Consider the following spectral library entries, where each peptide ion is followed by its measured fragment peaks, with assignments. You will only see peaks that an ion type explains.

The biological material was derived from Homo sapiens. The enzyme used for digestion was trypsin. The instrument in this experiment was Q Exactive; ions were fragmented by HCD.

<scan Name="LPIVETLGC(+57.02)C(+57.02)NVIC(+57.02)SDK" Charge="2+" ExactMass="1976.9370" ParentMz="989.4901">
<mz_values>183.151 211.146 310.216 324.233 349.179 423.300 439.259 509.208 622.296 635.377 653.387 1155.460 1212.502 1426.618 1555.646 1654.694</mz_values>
<intensity_values>35 61 24 31 15 20 27 35 27 18 20 20 100 42 56 35</intensity_values>
<annotation>"a2" "b2" "int PIV" "b3" "y3" "b4" "int PIVE" "y4" "y5" "b6-H2O" "b6" "y9" "y10" "y12" "y13" "y14"</annotation>
</scan>
Estimated probability: 99%

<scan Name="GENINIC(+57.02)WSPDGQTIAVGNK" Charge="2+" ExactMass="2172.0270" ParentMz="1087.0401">
<mz_values>200.142 228.139 301.119 318.181 342.182 386.206 414.207 417.250 488.286 511.222 528.254 601.377 624.317 641.326 702.424 887.510 1099.586 1186.623 1372.712 1532.727 1645.806 1759.812</mz_values>
<intensity_values>17 23 50 65 14 25 23 24 50 23 20 15 25 27 16 30 100 77 46 82 15 21</intensity_values>
<annotation>"int NI-CO" "int NI" "b3" "y3" "int NIN" "a4" "b4" "y4" "y5" "b5-NH3" "b5" "y6" "b6-NH3" "b6" "y7" "y9" "y11" "y12" "y13" "y14" "y15" "y16"</annotation>
</scan>
Estimated probability: 99%

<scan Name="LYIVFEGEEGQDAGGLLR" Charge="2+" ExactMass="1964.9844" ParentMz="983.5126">
<mz_values>136.077 175.122 249.164 277.160 390.245 586.370 886.485 1015.510 1144.545 1201.595 1477.684 1576.739 1689.849</mz_values>
<intensity_values>32 24 34 100 51 25 43 28 17 89 91 40 11</intensity_values>
<annotation>"Imm-Y" "y1" "a2" "b2" "b3" "y6" "y9" "y10" "y11" "y12" "y14" "y15" "y16"</annotation>
</scan>
Estimated probability: 99%